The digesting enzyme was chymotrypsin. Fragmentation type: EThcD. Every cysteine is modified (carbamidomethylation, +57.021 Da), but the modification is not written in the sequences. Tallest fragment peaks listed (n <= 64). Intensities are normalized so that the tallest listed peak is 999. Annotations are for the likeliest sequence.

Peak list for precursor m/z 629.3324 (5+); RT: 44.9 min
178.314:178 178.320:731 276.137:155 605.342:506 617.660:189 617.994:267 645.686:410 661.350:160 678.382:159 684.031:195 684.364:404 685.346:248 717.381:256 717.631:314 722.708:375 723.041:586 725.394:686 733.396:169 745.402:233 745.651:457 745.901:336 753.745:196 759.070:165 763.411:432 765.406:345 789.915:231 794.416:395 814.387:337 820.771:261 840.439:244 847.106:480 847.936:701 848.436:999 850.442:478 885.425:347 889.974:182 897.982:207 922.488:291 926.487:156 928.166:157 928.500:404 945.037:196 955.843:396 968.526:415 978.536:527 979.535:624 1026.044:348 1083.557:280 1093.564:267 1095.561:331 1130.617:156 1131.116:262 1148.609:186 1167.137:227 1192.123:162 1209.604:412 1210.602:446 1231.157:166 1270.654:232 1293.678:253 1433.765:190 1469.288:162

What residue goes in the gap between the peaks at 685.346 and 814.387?
Delta = 129.041; match: glutamate (E) (residue mass 129.043).

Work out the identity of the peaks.
678.382 -> y_6, 897.982 -> y_16++, 928.166 -> y_25+++, 605.342 -> z_5, 763.411 -> z_7 +TG, 850.442 -> z_8 +S, 978.536 -> z_9 +K, 1093.564 -> z_10 +D, 1293.678 -> z_12 +TV, 725.394 -> z_13++ +R, 789.915 -> z_14++ +E, 840.439 -> z_15++ +T, 889.974 -> z_16++ +V, 645.686 -> z_17+++ +R, 753.745 -> z_20+++ +LPN, 685.346 -> c_6, 814.387 -> c_7 +E, 885.425 -> c_8 +A, 1095.561 -> c_10 +LP, 1209.604 -> c_11 +N, 847.936 -> c_15++, 617.660 -> c_16+++ +R, 1026.044 -> c_18++ +TV, 684.364 -> c_18+++, 1083.557 -> c_19++ +D, 722.708 -> c_19+++, 765.406 -> c_20+++ +K, 794.416 -> c_21+++ +S, 847.106 -> c_23+++ +TG, 955.843 -> c_26+++ +KPT, 661.350 -> y_6-NH3, 617.994 -> c_16+++ M+1, 723.041 -> c_19+++ M+1, 848.436 -> c_15++ M+1, 928.500 -> y_25+++ M+1, 979.535 -> z_9 M+1, 1210.602 -> c_11 M+1

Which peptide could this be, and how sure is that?
TCVVAHEALPNRVTERTVDKSTGKPTLY
How sure: 99%

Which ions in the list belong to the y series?
y6, y16 and y25.

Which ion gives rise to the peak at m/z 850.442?
That's z_8 at m/z 850.442, in other words the last 8 residues (STGKPTLY), charge 1+.

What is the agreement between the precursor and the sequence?
The theoretical m/z is 629.3321, which gives an error of +0.5 ppm.